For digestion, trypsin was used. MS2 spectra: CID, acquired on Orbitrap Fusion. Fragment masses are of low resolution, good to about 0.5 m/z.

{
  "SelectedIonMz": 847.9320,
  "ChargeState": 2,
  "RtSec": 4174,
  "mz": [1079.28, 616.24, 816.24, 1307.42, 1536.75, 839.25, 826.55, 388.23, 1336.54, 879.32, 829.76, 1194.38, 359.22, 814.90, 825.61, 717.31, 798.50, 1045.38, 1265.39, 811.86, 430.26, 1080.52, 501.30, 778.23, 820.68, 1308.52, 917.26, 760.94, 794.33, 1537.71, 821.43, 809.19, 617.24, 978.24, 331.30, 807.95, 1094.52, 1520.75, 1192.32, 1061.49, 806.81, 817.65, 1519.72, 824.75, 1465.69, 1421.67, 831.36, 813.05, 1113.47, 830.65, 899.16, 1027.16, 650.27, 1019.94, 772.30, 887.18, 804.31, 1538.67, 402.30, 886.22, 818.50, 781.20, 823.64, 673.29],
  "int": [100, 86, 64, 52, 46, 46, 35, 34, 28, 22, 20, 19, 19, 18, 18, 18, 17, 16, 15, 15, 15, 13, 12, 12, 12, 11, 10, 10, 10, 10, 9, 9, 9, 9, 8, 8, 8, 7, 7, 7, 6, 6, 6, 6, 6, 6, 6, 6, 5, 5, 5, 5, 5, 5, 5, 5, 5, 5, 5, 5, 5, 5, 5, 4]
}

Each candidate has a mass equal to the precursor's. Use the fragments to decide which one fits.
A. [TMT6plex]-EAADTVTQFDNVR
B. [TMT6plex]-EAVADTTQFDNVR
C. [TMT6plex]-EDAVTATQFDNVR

A
A count of matched b and y ions gives 21 for A, 15 for B and 13 for C.

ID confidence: near certain, 99%
Interpreted peaks: 388.23: y(3), 650.27: y(5), 778.23: y(6), 879.32: y(7), 978.24: y(8), 1079.28: y(9), 1194.38: y(10), 1265.39: y(11), 1336.54: y(12), 359.22: b(1), 430.26: b(2), 501.30: b(3), 616.24: b(4), 717.31: b(5), 816.24: b(6), 917.26: b(7), 1045.38: b(8), 1192.32: b(9), 1307.42: b(10), 1421.67: b(11), 1520.75: b(12), 1061.49: y(9)-H2O, 798.50: b(6)-H2O, 899.16: b(7)-H2O, 331.30: a(1), 402.30: a(2), 839.25: precursor-H2O²⁺, 617.24: b(4)+i, 1308.52: b(10)+i